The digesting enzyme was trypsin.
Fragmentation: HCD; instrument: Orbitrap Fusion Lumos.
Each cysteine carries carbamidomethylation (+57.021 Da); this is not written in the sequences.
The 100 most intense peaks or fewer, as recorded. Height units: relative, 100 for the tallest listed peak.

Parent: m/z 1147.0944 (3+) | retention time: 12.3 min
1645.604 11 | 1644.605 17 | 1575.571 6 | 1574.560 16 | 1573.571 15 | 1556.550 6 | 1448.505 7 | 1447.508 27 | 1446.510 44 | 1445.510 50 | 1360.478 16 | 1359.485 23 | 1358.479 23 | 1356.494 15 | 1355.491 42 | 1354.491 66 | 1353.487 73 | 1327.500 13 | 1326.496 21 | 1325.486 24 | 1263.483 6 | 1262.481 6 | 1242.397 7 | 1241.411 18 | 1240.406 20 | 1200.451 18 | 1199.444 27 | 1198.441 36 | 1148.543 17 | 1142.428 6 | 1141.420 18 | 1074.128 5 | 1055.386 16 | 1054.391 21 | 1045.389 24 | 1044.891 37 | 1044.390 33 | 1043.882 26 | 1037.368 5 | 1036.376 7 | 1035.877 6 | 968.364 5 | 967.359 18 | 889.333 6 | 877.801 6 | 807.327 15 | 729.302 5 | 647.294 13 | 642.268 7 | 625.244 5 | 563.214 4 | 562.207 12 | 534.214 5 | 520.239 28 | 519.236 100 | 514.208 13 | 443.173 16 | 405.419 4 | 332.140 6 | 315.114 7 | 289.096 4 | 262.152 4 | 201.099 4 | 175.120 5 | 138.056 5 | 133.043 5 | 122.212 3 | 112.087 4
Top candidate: TCYHPTCCCLPGCQAQSCGSSCCQPCSR (prob. 0.99)
Monoisotopic mass: 3438.2314 Da; Bond coverage: 16 of 27; Residues the ladder does not order: T1-H4, P5-C9, P11-Q14, P25-C26
Fragment ions:
- 175.120: y1
- 262.152: y2
- 519.236: y4
- 647.294: y5
- 807.327: y6
- 967.359: y7
- 1054.391: y8
- 1141.420: y9
- 1198.441: y10
- 1358.479: y11
- 1445.510: y12
- 1573.571: y13
- 1644.605: y14
- 1043.882: y18(2+)
- 562.207: b4
- 1240.406: b9
- 1353.487: b10
- 1556.550: y13-NH3
- 889.333: b14-H2O(2+)
- 534.214: a4
- 1325.486: a10
- 289.096: int CQ
- 315.114: int PGC
- 443.173: int PGCQ
- 514.208: int PGCQA
- 642.268: int PGCQAQ
- 112.087: immonium R-NH3
- 133.043: immonium C(cam)
- 520.239: y4 iso1
- 563.214: b4 iso1
- 968.364: y7 iso1
- 1044.390: y18(2+) iso1
- 1044.891: y18(2+) iso2
- 1045.389: y18(2+) iso3
- 1055.386: y8 iso1
- 1142.428: y9 iso1
- 1199.444: y10 iso1
- 1200.451: y10 iso2
- 1241.411: b9 iso1
- 1326.496: a10 iso1
- 1327.500: a10 iso2
- 1354.491: b10 iso1
- 1355.491: b10 iso2
- 1356.494: b10 iso3
- 1359.485: y11 iso1
- 1360.478: y11 iso2
- 1446.510: y12 iso1
- 1447.508: y12 iso2
- 1448.505: y12 iso3
- 1645.604: y14 iso1